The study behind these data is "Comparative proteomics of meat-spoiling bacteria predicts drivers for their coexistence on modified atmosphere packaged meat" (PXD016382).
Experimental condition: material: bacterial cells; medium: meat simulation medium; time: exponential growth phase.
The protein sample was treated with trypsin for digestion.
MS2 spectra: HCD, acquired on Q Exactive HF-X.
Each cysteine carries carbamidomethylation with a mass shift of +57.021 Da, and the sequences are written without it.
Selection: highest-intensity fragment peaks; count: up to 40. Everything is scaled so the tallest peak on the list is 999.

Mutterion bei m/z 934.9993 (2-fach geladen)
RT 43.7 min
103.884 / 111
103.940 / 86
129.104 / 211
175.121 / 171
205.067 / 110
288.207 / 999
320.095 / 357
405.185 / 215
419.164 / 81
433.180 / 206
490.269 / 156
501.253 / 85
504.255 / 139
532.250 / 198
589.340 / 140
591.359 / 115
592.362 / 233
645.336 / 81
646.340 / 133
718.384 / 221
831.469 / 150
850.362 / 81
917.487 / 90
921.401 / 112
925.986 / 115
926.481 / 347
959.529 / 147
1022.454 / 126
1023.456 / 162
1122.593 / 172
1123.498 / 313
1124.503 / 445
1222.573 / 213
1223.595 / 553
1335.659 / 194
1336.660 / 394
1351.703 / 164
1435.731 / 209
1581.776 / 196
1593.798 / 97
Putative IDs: {"KFNQQTYQIEVSDIR": 0.90}
PTMs: none | Elemental formula: C82H129N23O27 | Mass error: +22.0 ppm | Share of listed intensity explained: 40% | Backbone bonds with an ion: 11 of 14 | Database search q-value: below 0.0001 | Precursor neutral mass: 1867.984 Da | Residues whose order the peaks leave open: K1-F2, N3-Q4, S12-D13
Ions assigned: y1 at 175.121 | y2 at 288.207 | y4 at 490.269 | y5 at 589.340 | y6 at 718.384 | y7 at 831.469 | y8 at 959.529 | y9 at 1122.593 | y11 at 1351.703 | y13 at 1593.798 | b5 at 646.340 | b13 at 1581.776 | b4-NH3 at 501.253 | parent-H2O(2+) at 925.986 | parent-NH3(2+) at 926.481
Probable second peptide in the scan: GM(+15.99)DIVIVTTANTDEESR, 2+, precursor 933.95. Ions: b2 at 205.067 | b3 at 320.095 | b4 at 433.180 | b5 at 532.250 | b6 at 645.336 | y7 at 850.362 | y8 at 921.401 | y9 at 1022.454 | y10 at 1123.498 | y11 at 1222.573 | y12 at 1335.659